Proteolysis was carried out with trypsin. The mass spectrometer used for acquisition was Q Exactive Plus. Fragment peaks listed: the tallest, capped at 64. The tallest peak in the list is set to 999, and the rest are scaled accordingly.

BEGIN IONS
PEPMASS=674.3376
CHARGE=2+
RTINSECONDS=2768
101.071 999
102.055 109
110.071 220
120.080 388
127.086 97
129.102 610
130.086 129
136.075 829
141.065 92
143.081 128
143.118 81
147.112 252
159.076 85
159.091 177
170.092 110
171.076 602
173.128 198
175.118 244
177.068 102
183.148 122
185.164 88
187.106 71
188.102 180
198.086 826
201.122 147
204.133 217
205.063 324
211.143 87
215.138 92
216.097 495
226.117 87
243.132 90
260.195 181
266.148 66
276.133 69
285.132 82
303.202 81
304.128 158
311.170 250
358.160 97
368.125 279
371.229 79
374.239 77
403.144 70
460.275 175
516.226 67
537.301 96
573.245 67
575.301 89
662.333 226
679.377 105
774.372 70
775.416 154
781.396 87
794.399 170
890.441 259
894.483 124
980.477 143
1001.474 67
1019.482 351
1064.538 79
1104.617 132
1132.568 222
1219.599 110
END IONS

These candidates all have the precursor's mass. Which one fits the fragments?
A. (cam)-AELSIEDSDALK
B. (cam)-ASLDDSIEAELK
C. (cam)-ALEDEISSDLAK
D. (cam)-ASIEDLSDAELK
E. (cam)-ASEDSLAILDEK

Answer: D
The number of matched b and y ions is 4 for A, 7 for B, 2 for C, 12 for D and 4 for E.

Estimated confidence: 0.85
Fragment assignments:
147.11  y1
260.20  y2
460.28  y4
575.30  y5
662.33  y6
775.42  y7
890.44  y8
1019.48  y9
1132.57  y10
1219.60  y11
216.10  b2
573.25  b5
129.10  y1-18
130.09  y1-17
371.23  y3-18
1001.47  y9-18
198.09  b2-18
311.17  b3-18
101.07  a1
188.10  a2
173.13  SI-28 internal
201.12  SI internal
215.14  IE-28 internal
243.13  IE internal
358.16  IED internal
403.14  SDAE internal
102.06  Imm-E